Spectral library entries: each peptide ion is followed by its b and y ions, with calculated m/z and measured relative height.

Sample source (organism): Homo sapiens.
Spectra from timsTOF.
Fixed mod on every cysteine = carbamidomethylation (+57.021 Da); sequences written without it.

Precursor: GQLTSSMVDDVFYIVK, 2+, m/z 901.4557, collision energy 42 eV
(186.0873, 100.0) b_2; (400.2191, 72.6) b_4; (299.1714, 69.3) b_3; (574.2831, 69.3) b_6
(768.4655, 64.5) y_6; (1133.5143, 64.5) b_11; (883.4924, 60.5) y_7; (705.3236, 57.3) b_7
(669.3970, 54.1) y_5; (487.2511, 48.4) b_5; (1402.6923, 41.9) y_12; (522.3286, 41.1) y_4
(1503.7400, 35.5) y_13; (804.3920, 33.9) b_8; (919.4189, 32.3) b_9; (998.5193, 30.6) y_8
(1228.6282, 29.8) y_10; (1097.5878, 26.6) y_9; (1315.6603, 26.6) y_11

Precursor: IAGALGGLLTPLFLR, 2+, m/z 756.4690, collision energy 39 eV
(1029.6455, 100.0) y_9; (1086.6670, 62.8) y_10; (972.6241, 58.9) y_8; (867.5298, 54.6) b_10
(653.3981, 47.3) b_8; (859.5400, 46.4) y_7; (242.1499, 45.9) b_3; (548.3555, 44.9) y_4
(540.3140, 40.6) b_7; (313.1870, 39.6) b_4; (746.4559, 36.2) y_6; (426.2711, 27.1) b_5
(1199.7511, 25.1) y_11; (1327.8097, 21.3) y_13; (645.4083, 18.8) y_5; (766.4822, 18.4) b_9
(483.2926, 16.9) b_6

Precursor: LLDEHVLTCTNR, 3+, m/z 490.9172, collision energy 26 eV
(354.1898, 100.0) b_6^2; (622.7880, 97.3) y_10^2; (679.3301, 85.6) y_11^2; (863.4404, 64.4) y_7
(651.2879, 59.6) y_5; (500.7533, 55.5) y_8^2; (707.3723, 45.2) b_6; (550.2402, 44.5) y_4
(608.3038, 44.5) b_5; (764.3719, 36.3) y_6; (565.2746, 30.1) y_9^2

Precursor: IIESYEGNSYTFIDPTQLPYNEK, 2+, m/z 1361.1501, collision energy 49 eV
(735.3560, 100.0) b_6; (650.3144, 89.6) y_5; (792.3774, 89.6) b_7; (891.4570, 69.8) y_7
(906.4203, 67.7) b_8; (763.3985, 62.5) y_6; (1204.5845, 59.4) y_10; (1089.5575, 57.3) y_9
(993.4524, 51.0) b_9; (992.5048, 50.0) y_8; (390.1983, 47.9) y_3; (1517.7158, 44.8) b_13
(1632.7428, 44.8) b_14

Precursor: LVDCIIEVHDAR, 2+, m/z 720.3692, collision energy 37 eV
(942.4965, 100.0) b_8; (361.1830, 70.1) y_3; (498.2419, 60.4) y_4; (328.1867, 52.8) b_3
(1227.5786, 42.1) y_10; (488.2173, 35.5) b_4; (726.3529, 35.5) y_6; (839.4370, 34.5) y_7
(213.1598, 34.0) b_2; (597.3104, 34.0) y_5; (952.5211, 28.9) y_8; (601.3014, 28.4) b_5
(246.1561, 26.9) y_2; (1194.5824, 24.4) b_10

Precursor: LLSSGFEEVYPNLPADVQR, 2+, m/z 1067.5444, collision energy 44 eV
(1009.5425, 100.0) y_9; (402.2459, 87.6) y_3; (588.3100, 68.0) y_5; (227.1754, 64.7) b_2
(303.1775, 59.5) y_2; (1271.6743, 57.5) y_11; (685.3628, 54.9) y_6; (912.4897, 54.2) y_8
(1125.5463, 49.0) b_10; (962.4829, 47.1) b_9; (517.2729, 43.1) y_4; (1172.6058, 42.5) y_10
(863.4146, 40.5) b_8; (605.3293, 37.9) b_6; (1222.5990, 35.3) b_11; (1449.7261, 33.3) b_13
(1400.7168, 30.1) y_12; (734.3719, 19.0) b_7

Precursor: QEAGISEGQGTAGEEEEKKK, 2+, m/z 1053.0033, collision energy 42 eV
(715.3257, 100.0) b_7; (900.4058, 88.5) b_9; (1205.6008, 83.9) y_11; (258.1085, 72.4) b_2
(1047.5317, 46.0) y_9; (919.4731, 33.3) y_7